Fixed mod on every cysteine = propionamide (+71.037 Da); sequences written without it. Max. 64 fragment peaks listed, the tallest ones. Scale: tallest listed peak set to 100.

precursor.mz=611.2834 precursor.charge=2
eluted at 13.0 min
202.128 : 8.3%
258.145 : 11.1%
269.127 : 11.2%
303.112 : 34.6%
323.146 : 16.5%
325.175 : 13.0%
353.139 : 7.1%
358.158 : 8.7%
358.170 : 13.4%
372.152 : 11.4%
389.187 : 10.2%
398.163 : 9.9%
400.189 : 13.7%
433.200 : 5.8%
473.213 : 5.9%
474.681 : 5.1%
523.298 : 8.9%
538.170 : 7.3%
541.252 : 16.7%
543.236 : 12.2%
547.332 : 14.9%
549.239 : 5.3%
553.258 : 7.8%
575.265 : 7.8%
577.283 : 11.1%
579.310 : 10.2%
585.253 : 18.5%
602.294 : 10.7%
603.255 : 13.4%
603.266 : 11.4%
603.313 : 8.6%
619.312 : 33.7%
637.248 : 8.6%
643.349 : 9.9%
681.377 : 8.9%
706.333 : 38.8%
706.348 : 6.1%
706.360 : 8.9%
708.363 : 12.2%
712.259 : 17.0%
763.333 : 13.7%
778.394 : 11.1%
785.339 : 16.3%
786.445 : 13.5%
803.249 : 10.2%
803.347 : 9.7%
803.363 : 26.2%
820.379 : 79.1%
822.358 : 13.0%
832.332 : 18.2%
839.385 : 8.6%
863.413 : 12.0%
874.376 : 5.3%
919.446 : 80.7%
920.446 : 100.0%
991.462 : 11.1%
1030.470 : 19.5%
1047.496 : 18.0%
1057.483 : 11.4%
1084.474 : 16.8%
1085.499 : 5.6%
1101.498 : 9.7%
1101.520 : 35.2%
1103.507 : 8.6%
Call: CQVNSSVEER, 0.99
Calculated mass: 1220.5456 Da
Backbone bonds with an ion: 6 of 9
Species: Homo sapiens
Measured neutral mass: 1220.552 Da
Order not shown by the fragments: S6-V7, E8-R10
Ions assigned: 433.20 is y3; 619.31 is y5; 706.33 is y6; 820.38 is y7; 919.45 is y8; 1047.50 is y9; 303.11 is b2; 603.26 is b5; 803.35 is y7-17; 1030.47 is y9-17; 585.25 is b5-18; 358.16 is internal-VEE

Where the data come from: The sample was taken from Homo sapiens. Sample conditions: material: cerebral cortex; clinical group: Alzheimer disease; extract: sarkosyl-insoluble fraction. Protein digestion was performed with trypsin. Run on timsTOF Pro.